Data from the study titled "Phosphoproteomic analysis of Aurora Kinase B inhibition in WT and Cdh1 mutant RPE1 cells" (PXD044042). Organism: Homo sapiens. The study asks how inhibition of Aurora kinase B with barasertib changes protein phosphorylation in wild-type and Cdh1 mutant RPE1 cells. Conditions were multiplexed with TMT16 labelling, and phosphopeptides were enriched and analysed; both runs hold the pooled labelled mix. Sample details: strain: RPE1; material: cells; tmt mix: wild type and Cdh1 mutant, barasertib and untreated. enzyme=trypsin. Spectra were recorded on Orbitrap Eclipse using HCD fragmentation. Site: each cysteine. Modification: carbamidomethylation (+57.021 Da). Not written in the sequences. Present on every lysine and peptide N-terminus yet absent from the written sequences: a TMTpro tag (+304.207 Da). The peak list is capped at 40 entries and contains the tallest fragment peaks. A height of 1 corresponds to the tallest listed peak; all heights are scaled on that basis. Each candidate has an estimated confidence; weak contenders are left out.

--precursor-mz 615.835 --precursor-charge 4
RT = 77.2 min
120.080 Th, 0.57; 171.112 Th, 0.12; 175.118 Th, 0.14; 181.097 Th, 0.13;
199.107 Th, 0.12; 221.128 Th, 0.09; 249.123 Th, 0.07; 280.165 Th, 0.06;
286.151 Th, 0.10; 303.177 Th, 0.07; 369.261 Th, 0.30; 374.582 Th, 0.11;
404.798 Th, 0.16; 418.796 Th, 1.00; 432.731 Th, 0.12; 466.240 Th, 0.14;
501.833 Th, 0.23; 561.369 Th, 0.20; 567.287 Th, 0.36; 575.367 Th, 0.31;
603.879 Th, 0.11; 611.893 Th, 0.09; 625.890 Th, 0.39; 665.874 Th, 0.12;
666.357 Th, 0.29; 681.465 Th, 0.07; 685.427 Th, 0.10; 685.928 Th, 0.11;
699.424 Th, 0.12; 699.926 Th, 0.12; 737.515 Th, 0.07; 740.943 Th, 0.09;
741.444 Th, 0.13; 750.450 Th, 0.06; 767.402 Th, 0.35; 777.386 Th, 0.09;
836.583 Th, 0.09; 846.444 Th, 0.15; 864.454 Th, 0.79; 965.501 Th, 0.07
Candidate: KVPS(ph)FTFTPTVTYQR - 98%
Mods: phosphorylation on S4 | Molecular formula: C99[13C]14H177N22[15N]4O32P | Theoretical neutral mass: 2459.3111 Da | Backbone bonds with an ion: 10 of 14 | Taxon: Homo sapiens | Order not shown by the fragments: P3-F7
Peak identities: 175.118: y1, 303.177: y2, 466.240: y3, 567.287: y4, 666.357: y5, 767.402: y6, 864.454: y7, 432.731: y7 2+, 965.501: y8, 737.515: b1, 369.261: b1 2+, 836.583: b2, 418.796: b2 2+, 286.151: y2-NH3, 846.444: y7-H2O, 501.833: b4-H3PO4 2+, 575.367: b5-H3PO4 2+, 625.890: b6-H3PO4 2+, 665.874: b6-H2O 2+, 699.424: b7-H3PO4 2+, 171.112: int TP-CO, 181.097: int TP-H2O, 199.107: int TP, 221.128: int FT-CO, 249.123: int FT, 120.080: F immonium, 699.926: b7-H3PO4 2+ isotope